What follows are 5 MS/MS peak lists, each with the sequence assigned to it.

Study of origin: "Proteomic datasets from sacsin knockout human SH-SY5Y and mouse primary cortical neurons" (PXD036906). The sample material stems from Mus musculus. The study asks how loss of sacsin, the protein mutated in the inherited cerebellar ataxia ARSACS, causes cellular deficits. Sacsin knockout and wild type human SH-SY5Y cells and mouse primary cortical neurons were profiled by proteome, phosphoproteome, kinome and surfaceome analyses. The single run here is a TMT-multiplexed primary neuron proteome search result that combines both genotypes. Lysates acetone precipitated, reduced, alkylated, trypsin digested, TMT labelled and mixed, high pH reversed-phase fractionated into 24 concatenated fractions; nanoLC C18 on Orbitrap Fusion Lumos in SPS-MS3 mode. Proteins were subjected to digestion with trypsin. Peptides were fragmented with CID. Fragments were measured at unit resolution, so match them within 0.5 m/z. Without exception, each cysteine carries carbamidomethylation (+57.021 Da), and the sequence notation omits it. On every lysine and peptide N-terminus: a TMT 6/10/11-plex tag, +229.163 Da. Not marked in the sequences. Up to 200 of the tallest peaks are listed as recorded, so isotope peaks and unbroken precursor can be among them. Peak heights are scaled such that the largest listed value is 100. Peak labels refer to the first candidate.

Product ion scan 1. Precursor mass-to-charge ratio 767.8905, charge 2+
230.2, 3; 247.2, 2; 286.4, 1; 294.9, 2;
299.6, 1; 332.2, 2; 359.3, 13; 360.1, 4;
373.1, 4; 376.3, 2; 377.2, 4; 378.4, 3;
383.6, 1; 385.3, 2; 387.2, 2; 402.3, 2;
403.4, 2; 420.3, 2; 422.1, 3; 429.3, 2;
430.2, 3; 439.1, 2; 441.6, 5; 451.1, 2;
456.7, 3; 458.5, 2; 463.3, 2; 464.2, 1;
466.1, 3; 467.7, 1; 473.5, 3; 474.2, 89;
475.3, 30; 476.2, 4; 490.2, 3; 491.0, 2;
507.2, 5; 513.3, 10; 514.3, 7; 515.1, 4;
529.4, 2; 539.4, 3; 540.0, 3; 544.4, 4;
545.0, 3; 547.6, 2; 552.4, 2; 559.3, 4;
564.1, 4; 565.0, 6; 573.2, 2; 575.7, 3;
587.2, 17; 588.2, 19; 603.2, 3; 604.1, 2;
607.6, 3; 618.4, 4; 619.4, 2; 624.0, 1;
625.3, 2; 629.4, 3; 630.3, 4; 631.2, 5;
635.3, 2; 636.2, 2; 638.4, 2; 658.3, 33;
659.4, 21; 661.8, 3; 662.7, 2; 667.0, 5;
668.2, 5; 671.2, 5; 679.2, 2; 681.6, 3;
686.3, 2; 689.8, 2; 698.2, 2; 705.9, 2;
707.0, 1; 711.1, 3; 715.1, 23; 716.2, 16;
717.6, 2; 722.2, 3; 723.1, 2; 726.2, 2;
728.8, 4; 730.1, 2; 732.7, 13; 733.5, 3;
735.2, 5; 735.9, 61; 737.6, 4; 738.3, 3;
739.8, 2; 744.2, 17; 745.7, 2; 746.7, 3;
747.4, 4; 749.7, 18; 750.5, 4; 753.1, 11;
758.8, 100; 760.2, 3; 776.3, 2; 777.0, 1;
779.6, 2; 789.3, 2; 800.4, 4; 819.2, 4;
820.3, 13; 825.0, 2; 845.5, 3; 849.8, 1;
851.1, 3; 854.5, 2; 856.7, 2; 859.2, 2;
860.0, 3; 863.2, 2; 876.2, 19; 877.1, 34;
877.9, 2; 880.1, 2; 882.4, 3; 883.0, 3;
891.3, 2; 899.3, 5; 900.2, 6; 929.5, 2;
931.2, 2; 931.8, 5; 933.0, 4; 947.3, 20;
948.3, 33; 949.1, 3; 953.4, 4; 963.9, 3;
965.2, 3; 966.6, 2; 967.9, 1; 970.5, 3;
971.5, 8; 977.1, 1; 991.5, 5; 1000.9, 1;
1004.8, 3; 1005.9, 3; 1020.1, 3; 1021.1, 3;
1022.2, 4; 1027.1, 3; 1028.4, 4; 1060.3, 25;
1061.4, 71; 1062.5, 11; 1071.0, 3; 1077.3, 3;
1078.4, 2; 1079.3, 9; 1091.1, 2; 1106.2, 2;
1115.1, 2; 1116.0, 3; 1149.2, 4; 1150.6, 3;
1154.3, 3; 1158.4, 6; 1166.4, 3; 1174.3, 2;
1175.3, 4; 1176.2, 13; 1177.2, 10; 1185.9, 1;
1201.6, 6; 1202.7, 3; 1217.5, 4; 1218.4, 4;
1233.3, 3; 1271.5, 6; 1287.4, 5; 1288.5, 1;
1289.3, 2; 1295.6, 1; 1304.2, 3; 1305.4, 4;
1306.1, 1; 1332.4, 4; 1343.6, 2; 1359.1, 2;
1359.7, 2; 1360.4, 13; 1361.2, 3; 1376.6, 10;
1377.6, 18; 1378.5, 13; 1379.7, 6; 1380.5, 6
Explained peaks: {"507.2": "y(5)", "564.1": "y(6)", "722.2": "y(8)", "819.2": "y(9)", "876.2": "y(10)", "947.3": "y(11)", "1060.3": "y(12)", "588.2": "y(13)²⁺", "359.3": "b(1)", "474.2": "b(2)", "587.2": "b(3)", "658.3": "b(4)", "715.1": "b(5)", "899.3": "b(7)", "970.5": "b(8)", "1201.6": "b(11)", "559.3": "a(3)", "630.3": "a(4)", "360.1": "b(1) isotope", "475.3": "b(2) isotope", "1202.7": "b(11) isotope"}
Proposed peptide: EDLAGPSAGSSSAR at M+1, 0.99

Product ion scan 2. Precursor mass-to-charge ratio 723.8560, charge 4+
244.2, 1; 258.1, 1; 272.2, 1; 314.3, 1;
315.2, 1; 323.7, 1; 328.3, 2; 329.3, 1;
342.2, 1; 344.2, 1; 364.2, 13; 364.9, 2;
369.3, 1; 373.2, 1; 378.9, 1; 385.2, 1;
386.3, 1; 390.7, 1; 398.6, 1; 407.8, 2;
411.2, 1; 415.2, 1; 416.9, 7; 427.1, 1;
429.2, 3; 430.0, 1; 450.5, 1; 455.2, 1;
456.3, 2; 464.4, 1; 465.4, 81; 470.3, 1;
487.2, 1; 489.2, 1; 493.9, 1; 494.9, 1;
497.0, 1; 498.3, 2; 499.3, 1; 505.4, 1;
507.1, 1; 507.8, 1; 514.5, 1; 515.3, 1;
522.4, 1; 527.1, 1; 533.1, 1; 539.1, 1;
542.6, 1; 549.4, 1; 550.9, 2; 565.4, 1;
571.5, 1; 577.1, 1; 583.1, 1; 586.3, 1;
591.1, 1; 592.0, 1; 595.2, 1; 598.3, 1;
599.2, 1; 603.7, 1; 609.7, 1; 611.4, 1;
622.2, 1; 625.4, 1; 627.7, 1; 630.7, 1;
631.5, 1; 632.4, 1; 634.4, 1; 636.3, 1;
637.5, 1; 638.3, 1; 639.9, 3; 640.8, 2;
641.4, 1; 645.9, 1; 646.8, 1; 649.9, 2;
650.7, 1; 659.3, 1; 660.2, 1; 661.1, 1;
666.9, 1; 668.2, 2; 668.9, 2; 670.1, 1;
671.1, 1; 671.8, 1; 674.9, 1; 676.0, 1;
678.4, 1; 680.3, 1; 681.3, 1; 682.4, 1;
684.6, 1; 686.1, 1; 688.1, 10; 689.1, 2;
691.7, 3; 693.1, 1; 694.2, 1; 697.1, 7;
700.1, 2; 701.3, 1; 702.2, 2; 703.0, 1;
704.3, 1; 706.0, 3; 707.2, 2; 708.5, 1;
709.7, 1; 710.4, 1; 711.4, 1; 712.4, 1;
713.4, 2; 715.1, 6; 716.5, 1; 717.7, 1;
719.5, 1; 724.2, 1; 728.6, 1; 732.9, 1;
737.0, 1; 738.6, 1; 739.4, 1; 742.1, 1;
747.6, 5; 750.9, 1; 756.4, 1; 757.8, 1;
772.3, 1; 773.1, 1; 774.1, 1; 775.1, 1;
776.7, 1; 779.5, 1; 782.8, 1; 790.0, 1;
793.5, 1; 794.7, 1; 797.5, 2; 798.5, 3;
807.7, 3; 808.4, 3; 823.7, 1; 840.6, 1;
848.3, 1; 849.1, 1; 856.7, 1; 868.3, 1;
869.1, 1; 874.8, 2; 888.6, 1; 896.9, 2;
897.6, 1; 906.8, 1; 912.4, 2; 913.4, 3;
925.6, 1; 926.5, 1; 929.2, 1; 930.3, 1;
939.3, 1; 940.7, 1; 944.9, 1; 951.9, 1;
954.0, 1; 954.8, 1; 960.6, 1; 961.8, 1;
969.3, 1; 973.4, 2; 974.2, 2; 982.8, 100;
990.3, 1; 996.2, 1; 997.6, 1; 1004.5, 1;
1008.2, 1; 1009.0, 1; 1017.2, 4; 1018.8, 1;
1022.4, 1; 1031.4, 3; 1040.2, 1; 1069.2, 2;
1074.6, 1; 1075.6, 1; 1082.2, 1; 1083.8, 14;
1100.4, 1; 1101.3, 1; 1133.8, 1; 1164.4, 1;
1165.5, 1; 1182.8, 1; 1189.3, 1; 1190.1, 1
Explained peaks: {"639.9": "y(12)²⁺", "697.1": "y(14)²⁺", "747.6": "y(15)²⁺", "896.9": "y(18)²⁺", "982.8": "y(21)²⁺", "1083.8": "y(23)²⁺", "364.2": "b(4)²⁺", "465.4": "b(6)²⁺", "912.4": "b(6)-NH3"}
Proposed peptide: REPDSN[Deamidated]GGGPTTTGGPPAGAEEAQRPR, 0.98

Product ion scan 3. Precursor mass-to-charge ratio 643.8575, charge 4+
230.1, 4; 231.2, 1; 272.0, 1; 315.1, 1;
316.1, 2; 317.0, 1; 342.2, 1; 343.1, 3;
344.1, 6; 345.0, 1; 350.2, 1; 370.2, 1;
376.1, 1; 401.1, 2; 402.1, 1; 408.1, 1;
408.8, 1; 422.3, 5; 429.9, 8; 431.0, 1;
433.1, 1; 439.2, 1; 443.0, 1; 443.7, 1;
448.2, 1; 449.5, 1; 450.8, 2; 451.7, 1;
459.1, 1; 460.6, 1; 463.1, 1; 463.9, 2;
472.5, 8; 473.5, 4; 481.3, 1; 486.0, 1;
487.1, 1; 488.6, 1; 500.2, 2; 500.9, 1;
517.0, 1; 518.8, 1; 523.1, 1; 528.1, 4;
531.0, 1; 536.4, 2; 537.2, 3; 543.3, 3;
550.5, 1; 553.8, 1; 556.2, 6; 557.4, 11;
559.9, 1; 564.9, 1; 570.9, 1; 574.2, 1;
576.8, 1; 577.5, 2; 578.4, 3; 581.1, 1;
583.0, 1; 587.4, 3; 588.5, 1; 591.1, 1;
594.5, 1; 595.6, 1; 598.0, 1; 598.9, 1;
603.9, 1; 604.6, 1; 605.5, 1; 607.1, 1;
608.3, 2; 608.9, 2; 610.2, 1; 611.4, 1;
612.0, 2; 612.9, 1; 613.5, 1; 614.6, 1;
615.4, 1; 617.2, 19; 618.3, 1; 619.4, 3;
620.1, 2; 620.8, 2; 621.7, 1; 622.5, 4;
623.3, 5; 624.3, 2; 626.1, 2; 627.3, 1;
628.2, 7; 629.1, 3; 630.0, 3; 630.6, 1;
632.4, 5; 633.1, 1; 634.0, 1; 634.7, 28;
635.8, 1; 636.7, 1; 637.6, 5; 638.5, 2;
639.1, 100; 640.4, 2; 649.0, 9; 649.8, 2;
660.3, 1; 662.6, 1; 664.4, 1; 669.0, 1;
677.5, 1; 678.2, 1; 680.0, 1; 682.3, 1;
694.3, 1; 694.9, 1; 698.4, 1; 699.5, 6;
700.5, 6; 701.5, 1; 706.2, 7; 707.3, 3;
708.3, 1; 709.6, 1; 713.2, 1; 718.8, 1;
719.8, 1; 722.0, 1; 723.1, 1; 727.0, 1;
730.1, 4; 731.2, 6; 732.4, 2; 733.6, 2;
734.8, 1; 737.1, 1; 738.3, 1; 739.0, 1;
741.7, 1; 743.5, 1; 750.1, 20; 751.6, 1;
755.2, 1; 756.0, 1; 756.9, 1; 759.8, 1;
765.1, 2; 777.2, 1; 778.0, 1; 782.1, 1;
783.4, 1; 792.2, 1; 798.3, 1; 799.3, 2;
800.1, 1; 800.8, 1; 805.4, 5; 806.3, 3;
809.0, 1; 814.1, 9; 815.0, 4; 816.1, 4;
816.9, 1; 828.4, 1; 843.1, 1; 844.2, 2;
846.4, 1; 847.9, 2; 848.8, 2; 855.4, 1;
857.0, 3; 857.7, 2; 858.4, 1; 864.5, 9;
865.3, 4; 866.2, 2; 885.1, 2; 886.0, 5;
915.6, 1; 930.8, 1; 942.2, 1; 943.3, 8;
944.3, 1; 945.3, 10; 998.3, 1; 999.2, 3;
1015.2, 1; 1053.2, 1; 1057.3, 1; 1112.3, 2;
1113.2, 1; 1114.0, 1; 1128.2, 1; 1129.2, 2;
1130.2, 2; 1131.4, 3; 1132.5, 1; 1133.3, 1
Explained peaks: {"649.0": "y(8)²⁺", "699.5": "y(9)²⁺", "750.1": "y(10)²⁺", "814.1": "y(11)²⁺", "864.5": "y(12)²⁺", "543.3": "b(3)", "587.4": "b(8)²⁺", "857.0": "b(13)²⁺", "639.1": "parent-H2O⁴⁺"}
Proposed peptide: LEAYHTQTTPLVEYYRK at M+2, 0.99

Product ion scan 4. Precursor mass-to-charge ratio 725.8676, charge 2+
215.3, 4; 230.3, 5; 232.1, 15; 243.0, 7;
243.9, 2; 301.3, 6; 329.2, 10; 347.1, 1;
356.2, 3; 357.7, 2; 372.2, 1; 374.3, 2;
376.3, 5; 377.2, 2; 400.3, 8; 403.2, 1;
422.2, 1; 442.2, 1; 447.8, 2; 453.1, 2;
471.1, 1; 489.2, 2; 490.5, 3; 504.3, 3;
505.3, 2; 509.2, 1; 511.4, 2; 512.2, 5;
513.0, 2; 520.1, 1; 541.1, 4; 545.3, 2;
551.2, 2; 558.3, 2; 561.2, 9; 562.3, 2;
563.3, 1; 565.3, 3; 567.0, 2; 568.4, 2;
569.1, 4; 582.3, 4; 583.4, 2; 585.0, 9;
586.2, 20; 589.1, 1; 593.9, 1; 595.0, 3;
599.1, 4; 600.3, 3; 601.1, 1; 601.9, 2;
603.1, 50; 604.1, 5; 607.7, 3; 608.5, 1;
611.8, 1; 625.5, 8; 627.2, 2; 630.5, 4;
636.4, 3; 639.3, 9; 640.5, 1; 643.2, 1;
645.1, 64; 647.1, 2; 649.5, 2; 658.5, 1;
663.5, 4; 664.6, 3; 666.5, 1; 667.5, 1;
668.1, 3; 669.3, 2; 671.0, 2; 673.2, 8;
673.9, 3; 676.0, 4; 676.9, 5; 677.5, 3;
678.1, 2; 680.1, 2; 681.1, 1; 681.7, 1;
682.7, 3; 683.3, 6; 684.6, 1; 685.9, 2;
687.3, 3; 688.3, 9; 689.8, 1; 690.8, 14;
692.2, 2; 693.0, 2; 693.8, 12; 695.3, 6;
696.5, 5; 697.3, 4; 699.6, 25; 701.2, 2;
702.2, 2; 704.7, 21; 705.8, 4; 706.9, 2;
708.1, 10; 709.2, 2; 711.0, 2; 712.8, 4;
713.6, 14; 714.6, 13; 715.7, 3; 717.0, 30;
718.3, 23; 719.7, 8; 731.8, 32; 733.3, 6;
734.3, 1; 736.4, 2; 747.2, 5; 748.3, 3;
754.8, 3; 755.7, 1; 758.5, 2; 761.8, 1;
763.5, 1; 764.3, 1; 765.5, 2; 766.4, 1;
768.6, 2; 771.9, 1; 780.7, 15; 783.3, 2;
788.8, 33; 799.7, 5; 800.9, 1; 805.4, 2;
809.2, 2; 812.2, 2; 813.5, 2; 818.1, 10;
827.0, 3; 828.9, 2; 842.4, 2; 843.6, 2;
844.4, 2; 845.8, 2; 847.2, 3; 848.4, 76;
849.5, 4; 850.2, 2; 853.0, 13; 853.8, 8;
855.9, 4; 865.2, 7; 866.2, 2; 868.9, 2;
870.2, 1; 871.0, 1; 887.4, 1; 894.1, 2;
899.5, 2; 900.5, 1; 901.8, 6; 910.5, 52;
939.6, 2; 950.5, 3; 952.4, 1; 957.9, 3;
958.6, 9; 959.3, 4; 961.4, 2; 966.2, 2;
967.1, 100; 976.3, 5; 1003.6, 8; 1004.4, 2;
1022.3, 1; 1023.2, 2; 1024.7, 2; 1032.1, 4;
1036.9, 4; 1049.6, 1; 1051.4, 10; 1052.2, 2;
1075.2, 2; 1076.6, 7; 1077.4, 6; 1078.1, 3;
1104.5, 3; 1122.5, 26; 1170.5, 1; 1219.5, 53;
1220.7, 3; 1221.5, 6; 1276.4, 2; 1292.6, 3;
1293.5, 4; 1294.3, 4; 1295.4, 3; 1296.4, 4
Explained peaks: {"232.1": "y(2)", "603.1": "y(5)", "718.3": "y(6)", "865.2": "y(7)", "1051.4": "y(8)", "1122.5": "y(9)", "329.2": "b(1)", "400.3": "b(2)", "733.3": "b(4)", "848.4": "b(5)", "976.3": "b(6)", "1219.5": "b(8)", "958.6": "b(6)-H2O", "301.3": "a(1)", "586.2": "b(3) or y(5)-NH3", "717.0": "parent-H2O²⁺", "604.1": "y(5) isotope", "734.3": "b(4) isotope", "849.5": "b(5) isotope", "866.2": "y(7) isotope", "1052.2": "y(8) isotope", "1220.7": "b(8) isotope"}
Proposed peptide: VAWFDQQN[Deamidated]GR, 0.99

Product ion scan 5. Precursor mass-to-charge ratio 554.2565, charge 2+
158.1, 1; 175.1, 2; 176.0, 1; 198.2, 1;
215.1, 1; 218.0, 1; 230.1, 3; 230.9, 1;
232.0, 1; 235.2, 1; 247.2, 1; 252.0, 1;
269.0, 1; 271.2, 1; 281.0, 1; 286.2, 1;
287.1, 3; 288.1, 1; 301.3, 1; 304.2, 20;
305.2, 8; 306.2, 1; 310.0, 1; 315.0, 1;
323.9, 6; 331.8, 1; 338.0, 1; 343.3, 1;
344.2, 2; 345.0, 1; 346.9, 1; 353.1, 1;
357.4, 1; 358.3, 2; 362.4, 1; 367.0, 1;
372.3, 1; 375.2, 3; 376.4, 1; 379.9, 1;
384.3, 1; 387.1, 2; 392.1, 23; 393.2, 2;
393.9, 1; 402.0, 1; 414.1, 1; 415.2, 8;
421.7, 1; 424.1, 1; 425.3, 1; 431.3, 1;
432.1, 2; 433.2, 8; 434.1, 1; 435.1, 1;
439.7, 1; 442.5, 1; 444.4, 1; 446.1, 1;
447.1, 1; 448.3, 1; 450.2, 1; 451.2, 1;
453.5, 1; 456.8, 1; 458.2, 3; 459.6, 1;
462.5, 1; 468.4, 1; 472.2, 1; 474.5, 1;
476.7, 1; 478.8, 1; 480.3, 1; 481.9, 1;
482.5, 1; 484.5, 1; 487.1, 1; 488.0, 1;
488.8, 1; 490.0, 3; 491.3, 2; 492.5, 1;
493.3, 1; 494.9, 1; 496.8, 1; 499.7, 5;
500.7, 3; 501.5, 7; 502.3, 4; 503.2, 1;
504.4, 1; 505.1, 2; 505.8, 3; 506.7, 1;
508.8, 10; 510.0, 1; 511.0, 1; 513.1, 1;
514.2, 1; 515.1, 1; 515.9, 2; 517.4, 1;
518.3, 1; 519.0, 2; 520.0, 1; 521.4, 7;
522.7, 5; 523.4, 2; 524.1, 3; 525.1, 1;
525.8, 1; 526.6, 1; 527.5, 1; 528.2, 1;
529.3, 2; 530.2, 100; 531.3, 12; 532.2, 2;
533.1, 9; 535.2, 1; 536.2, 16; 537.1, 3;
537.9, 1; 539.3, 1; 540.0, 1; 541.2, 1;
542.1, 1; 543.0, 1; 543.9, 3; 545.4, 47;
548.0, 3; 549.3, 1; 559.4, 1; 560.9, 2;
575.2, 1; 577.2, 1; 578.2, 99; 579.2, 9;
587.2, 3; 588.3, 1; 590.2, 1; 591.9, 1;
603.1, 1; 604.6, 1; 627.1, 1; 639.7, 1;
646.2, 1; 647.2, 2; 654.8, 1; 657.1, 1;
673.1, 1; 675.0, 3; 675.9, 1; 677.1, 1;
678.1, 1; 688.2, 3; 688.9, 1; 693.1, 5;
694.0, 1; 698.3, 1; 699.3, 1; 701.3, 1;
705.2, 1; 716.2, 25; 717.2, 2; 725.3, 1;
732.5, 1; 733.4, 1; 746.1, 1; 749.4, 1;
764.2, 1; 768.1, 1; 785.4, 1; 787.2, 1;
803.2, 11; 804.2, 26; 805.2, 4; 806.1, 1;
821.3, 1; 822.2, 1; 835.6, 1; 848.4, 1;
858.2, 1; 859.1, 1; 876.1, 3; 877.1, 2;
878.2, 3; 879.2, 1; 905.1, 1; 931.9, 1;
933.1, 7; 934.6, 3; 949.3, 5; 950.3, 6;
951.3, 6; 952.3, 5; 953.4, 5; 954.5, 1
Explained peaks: {"175.1": "y(1)", "392.1": "y(3)", "578.2": "y(5)", "693.1": "y(6)", "287.1": "b(1)", "344.2": "b(2)", "415.2": "b(3)", "530.2": "b(4)", "587.2": "b(5)", "716.2": "b(6)", "803.2": "y(8)-H2O", "804.2": "y(8)-NH3", "545.4": "parent-H2O²⁺", "393.2": "y(3) isotope", "531.3": "b(4) isotope", "579.2": "y(5) isotope", "588.3": "b(5) isotope", "694.0": "y(6) isotope", "717.2": "b(6) isotope", "805.2": "y(8)-NH3 isotope"}
Proposed peptide: GGAN[Deamidated]GECGR, 0.99